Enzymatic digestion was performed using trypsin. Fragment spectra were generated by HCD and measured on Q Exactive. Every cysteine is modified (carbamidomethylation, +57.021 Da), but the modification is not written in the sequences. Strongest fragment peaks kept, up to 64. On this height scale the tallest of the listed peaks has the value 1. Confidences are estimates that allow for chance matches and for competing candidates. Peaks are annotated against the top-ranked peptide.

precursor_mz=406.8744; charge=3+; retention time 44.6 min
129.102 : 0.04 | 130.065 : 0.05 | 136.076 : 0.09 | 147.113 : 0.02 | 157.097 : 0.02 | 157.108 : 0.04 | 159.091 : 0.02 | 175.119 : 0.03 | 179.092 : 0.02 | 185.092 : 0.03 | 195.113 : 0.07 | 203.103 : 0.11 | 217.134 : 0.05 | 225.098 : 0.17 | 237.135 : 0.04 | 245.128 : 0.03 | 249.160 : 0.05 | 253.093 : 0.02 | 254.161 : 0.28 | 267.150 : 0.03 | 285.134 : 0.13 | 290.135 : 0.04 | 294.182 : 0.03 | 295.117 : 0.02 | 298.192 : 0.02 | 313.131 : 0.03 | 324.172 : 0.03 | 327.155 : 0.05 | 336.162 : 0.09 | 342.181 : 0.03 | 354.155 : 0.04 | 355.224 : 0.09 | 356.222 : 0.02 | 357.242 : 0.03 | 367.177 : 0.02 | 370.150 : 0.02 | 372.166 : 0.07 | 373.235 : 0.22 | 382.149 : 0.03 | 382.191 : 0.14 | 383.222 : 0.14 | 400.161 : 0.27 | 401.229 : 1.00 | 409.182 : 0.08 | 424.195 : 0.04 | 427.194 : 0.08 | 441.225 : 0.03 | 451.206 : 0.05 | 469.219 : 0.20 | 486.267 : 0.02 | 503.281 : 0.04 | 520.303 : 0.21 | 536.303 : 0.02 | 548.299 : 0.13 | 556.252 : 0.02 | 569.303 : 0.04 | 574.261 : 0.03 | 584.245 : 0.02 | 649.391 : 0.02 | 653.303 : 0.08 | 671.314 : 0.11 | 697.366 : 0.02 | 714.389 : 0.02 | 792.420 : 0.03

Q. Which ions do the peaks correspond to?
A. 203.10 y2 +PS, 290.14 y3 +S, 427.19 y4 +H, 574.26 y5 +F, 671.31 y6 +P, 336.16 y6^2+, 254.16 b2 +RP, 401.23 b3 +F, 548.30 b4 +F, 792.42 b6 +PF, 185.09 y2-18, 409.18 y4-18, 556.25 y5-18, 653.30 y6-18, 327.16 y6-18^2+, 237.14 b2-17, 383.22 b3-18, 373.24 a3, 520.30 a4, 217.13 PF-28 internal, 225.10 HS internal, 245.13 PF internal, 285.13 FH internal, 354.16 FHS-18 internal, 372.17 FHS internal, 382.19 PFH internal, 469.22 PFHS internal

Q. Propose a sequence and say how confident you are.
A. RPFFPFHSPS (0.99)

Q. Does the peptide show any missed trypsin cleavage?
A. No.

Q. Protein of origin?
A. Alpha-crystallin B chain (CRYAB, P02511), residues 12 to 21.

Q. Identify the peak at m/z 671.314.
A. The annotation at m/z 671.314 is y6, which stands for the last 6 residues (PFHSPS), charge 1+.

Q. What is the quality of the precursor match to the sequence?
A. The error is +2.6 ppm relative to the theoretical m/z of 406.8733.